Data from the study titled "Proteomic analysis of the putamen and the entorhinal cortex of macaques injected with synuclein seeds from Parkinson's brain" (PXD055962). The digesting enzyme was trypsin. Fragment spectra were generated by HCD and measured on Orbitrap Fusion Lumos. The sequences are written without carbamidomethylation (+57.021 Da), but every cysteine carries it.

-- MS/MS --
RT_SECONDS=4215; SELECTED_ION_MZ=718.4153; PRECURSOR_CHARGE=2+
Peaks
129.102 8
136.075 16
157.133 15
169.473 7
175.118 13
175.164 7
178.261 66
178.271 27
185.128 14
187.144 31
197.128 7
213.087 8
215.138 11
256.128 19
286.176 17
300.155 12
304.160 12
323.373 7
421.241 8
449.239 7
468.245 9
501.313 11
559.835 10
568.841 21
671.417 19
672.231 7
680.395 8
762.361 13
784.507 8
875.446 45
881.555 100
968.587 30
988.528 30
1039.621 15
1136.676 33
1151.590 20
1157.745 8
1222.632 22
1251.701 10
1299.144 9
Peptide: ALDPASPLGLALAAR
P(correct): 99%
Monoisotopic mass: 1434.8195 Da
Share of listed intensity explained: 47%
Protein match: SH3 and multiple ankyrin repeat domains protein 1 (SHANK1, A0A0A0MTV1)
Fragment ions:
* 157.133 = a2
* 175.118 = y1
* 185.128 = b2
* 213.087 = internal-DP
* 256.128 = internal-PAS
* 300.155 = b3
* 468.245 = b5
* 501.313 = y5
* 559.835 = y12-H2O 2+
* 568.841 = y12 2+
* 671.417 = y7
* 784.507 = y8
* 881.555 = y9
* 968.587 = y10
* 1039.621 = y11
* 1136.676 = y12
* 1251.701 = y13
Probably co-isolated: TLAYIITELDER, charge 2, m/z 718.88; its peaks: b2 215.138, b3 286.176, y2 304.160, b4 449.239, y6 762.361, y7 875.446, y8 988.528, y9 1151.590, y10 1222.632